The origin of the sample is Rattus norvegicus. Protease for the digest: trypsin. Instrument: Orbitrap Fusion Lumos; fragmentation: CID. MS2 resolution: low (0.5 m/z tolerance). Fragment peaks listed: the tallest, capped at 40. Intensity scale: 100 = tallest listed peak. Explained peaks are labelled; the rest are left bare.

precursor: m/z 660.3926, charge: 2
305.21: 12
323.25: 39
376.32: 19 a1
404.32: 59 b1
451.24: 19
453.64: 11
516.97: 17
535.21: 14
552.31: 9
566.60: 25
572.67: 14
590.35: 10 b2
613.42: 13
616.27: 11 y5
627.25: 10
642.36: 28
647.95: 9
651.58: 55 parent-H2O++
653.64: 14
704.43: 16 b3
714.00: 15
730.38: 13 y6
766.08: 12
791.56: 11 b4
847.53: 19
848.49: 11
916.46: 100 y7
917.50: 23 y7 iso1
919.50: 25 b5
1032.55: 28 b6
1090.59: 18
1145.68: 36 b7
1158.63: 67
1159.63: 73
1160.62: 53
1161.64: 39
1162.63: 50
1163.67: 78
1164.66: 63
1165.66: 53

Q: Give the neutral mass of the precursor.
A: 1318.771 Da = 2 × (m/z − 1.00728).

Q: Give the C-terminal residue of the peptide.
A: Arginine (R)

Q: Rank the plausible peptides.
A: (tmtpro)-VWNSQLIR [high]

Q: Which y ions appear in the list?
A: y5, y6 and y7.